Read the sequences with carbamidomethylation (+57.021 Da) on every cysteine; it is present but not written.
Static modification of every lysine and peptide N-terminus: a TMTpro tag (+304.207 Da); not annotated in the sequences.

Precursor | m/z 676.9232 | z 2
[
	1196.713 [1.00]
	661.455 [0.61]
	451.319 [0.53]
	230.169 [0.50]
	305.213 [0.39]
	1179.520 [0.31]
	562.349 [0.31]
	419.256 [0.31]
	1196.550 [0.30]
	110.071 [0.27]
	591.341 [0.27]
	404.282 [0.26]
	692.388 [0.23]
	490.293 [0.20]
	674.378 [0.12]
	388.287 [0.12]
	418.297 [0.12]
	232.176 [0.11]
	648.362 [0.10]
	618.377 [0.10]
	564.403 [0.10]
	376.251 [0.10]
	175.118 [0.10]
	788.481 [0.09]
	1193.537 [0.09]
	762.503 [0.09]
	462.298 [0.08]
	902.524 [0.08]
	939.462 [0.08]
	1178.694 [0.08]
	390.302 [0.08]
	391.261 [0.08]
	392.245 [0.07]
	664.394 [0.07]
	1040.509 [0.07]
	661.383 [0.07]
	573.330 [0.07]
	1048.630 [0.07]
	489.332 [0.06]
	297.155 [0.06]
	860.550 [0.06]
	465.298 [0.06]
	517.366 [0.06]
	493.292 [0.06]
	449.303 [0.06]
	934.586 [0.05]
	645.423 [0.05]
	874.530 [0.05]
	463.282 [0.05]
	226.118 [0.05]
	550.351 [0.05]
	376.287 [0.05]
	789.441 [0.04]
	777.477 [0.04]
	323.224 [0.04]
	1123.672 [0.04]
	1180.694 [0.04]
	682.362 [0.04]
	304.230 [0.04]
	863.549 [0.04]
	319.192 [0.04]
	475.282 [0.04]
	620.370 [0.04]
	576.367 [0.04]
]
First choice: NATTPLK [confident]
Modified residues: only the fixed ones
Monoisotopic mass: 1351.8320 Da
Precursor mass error: -0.1 ppm
Matched intensity: 38%
Bonds covered: 6 of 6
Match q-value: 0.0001
Neutral mass: 1351.832 Da
Residues whose order the peaks leave open: none
Assigned peaks: 305.213 -> whole tag, 391.261 -> a1, 419.256 -> b1, 451.319 -> y1, 462.298 -> a2, 490.293 -> b2, 564.403 -> y2, 573.330 -> b3-H2O, 591.341 -> b3, 661.455 -> y3, 664.394 -> a4, 674.378 -> b4-H2O, 692.388 -> b4, 762.503 -> y4, 789.441 -> b5, 863.549 -> y5, 874.530 -> a6, 902.524 -> b6, 934.586 -> y6

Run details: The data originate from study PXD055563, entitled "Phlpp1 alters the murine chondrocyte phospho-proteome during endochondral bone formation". Source species: Mus musculus. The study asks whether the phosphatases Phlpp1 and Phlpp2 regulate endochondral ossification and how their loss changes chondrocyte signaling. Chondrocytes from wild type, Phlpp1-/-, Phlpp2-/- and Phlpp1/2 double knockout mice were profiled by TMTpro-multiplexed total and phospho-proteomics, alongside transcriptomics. The sample: material: chondrocytes; extract: total protein (unenriched); fraction: 10. Cleavage enzyme: trypsin. The mass spectrometer used for acquisition was Orbitrap Fusion Lumos.